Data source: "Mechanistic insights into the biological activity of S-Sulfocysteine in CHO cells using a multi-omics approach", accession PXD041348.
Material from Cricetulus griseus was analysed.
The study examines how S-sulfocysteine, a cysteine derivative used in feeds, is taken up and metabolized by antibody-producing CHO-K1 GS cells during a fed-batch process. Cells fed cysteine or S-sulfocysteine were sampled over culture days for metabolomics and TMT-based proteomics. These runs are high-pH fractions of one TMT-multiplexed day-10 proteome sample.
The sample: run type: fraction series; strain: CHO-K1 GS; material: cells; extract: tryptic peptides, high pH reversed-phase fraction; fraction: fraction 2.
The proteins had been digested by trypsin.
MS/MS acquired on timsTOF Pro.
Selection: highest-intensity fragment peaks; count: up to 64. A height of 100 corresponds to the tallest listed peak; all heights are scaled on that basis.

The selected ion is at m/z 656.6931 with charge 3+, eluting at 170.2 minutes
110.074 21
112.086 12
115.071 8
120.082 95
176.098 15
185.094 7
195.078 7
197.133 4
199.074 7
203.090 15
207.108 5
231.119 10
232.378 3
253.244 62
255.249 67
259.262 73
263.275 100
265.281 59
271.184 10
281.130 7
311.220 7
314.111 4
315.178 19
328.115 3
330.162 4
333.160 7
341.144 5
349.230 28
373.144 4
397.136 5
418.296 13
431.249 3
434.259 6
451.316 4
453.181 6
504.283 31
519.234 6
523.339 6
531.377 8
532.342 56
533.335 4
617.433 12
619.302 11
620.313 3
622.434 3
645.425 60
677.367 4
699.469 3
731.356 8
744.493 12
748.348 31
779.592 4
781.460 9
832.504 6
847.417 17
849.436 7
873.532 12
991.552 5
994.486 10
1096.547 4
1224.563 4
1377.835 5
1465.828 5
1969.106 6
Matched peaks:
mz,ion
112.086,Imm-R-NH3
120.082,Imm-F
418.296,b1+
504.283,y4+
532.342,b2+
617.433,a3+
619.302,y5+
645.425,b3+
744.493,b4+
748.348,y6+
847.417,y7+
873.532,b5+
994.486,y8+
1224.563,y10+
Call: [TMTpro]-LNLVETFVEDSELR
Certainty: near certain
Theoretical neutral mass: 1967.0536 Da; Bond coverage: 10 of 13; Residues whose order the peaks leave open: S11-R14